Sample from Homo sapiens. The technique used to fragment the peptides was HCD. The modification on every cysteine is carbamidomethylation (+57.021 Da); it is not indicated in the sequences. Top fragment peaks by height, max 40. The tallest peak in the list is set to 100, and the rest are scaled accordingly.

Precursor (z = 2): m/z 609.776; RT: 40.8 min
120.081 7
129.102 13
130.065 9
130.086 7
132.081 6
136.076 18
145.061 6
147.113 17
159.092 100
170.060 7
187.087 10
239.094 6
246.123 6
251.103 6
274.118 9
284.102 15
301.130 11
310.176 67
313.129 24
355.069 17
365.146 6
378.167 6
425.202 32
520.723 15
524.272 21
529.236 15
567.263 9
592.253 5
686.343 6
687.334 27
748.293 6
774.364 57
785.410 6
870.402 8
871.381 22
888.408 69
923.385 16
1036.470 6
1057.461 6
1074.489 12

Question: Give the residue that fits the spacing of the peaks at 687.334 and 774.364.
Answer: Measured gap 87.030 versus residue mass 87.032: a match to serine (S).

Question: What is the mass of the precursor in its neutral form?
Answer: Subtract 1.00728 from the m/z and multiply the result by 2: 1217.537 Da.

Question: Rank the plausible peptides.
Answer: {"GSWNSYVDYK": "99%"}

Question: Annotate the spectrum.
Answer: 159.092 immonium W, 888.408 y7, 310.176 y2, 774.364 y6, 425.202 y3, 687.334 y5, 313.129 b3-H2O, 871.381 y7-NH3, 524.272 y4, 136.076 immonium Y, 147.113 y1, 529.236 y8-NH3²⁺, 129.102 y1-H2O, 1074.489 y8, 301.130 internal-WN, 274.118 internal-SW, 870.402 y7-H2O, 130.086 y1-NH3, 1057.461 y8-NH3, 145.061 b2, 246.123 internal-SW-CO, 365.146 internal-NSY, 378.167 internal-YVD, 251.103 internal-SY

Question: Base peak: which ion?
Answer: You are looking at immonium W at m/z 159.092, which corresponds to the immonium ion of tryptophan.

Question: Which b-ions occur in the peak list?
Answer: b2.

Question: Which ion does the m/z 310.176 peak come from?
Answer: The annotation at m/z 310.176 is y2, which stands for the last 2 residues (YK), charge 1+.